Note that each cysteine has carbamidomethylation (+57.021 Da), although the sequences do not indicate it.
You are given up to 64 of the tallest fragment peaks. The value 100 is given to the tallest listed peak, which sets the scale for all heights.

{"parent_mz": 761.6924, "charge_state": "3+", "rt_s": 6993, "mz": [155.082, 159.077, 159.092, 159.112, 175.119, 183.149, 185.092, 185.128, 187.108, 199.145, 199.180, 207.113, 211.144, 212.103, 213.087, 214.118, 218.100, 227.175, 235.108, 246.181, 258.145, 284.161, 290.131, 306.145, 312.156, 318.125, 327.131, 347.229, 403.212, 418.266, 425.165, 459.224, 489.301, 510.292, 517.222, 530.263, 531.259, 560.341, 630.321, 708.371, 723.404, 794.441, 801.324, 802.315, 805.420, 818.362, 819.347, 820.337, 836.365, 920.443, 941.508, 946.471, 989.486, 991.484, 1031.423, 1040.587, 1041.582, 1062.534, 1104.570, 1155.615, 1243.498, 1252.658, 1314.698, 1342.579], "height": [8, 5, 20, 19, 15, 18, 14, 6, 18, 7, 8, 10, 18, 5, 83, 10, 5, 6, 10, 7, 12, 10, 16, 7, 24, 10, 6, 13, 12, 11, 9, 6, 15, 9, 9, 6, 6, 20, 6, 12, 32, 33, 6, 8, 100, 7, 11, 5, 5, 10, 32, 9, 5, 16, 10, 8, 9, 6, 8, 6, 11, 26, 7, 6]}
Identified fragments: y_2 246.18 | y_3 347.23 | y_4 418.27 | y_5 489.30 | y_6 560.34 | y_7 723.40 | y_8 794.44 | y_9 941.51 | y_10 1040.59 | y_11 1155.62 | y_12 1252.66 | b_2 318.13 | b_5 517.22 | b_8 819.35 | b_10 1031.42 | b_12 1243.50 | b_13 1342.58 | b_8-NH3 802.32 | a_2 290.13 | int AAA 214.12 | int AYA 306.15 | int PDV 312.16 | int NPD 327.13 | int PDPD 425.17 | int PDVF 459.22 | int PDVFA 530.26 | immonium W 159.09 | y_10 isotope 1041.58
Rank 1: WMAGASTNPDPDVFAYAAATVK
Confidence: strong
Lower-ranked matches: none close
PTMs: none; Molecular formula: C103H151N25O32S; Theoretical neutral mass: 2282.0678 Da; Bonds covered: 14 of 21; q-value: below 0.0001; Taxon: Ruegeria pomeroyi; Observed mass: 2282.055 Da; Residues the ladder does not order: W1-M2, A3-A5, S6-N8, P9-D10, V21-K22

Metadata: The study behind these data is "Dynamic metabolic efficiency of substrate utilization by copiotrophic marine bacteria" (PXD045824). The study's record names Alteromonas macleodii and Ruegeria pomeroyi DSS-3. The digest was prepared with trypsin. The data come from Orbitrap Fusion.